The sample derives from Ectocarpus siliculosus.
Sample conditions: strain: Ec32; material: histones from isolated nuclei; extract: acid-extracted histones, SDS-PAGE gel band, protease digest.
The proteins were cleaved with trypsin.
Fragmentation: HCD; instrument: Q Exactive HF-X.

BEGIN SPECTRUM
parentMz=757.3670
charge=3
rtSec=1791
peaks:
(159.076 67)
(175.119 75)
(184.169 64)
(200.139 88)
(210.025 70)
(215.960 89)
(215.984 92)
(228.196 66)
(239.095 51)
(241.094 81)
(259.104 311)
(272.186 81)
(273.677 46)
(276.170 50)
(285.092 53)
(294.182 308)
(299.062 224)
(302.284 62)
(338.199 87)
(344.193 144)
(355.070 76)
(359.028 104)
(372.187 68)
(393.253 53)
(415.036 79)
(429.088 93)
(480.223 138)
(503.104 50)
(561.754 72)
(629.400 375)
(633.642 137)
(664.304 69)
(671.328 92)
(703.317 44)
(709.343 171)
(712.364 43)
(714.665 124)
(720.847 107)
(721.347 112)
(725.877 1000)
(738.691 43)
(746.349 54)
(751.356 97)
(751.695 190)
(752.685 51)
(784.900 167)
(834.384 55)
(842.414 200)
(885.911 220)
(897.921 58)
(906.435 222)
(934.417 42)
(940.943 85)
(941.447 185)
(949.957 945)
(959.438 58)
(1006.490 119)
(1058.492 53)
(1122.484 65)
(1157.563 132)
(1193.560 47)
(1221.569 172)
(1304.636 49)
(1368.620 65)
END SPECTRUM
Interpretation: GSNISQDKIFTEC[Carbamidomethyl]DESRRK
Conf.: 0.99
PTMs: carbamidomethylation on C13; Monoisotopic mass: 2269.0757 Da; Precursor error: +1.5 ppm; Explained intensity: 42%; Bond coverage: 10 of 18; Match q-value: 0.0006; Source protein: Pyruvate kinase (Esi_0349_0012, D7FYR2); Protein positions: 7-25; Protein's organism: Ectocarpus siliculosus; Neutral mass: 2269.079 Da; Residues whose order the peaks leave open: G1-S2, F10-D14, S16-K19
Peak identities: 241.094 is b3-H2O, 259.104 is b3, 273.677 is y4++, 338.199 is y5++, 344.193 is a4, 372.187 is b4, 664.304 is y10++, 671.328 is y16+++, 709.343 is y17+++, 720.847 is y11++, 721.347 is y11++ M+1, 751.356 is precursor-H2O+++, 751.695 is precursor-NH3+++, 784.900 is y12++, 842.414 is y13++, 897.921 is y14-NH3++, 906.435 is y14++, 940.943 is y15-H2O++, 941.447 is y15-NH3++, 949.957 is y15++, 1006.490 is y16++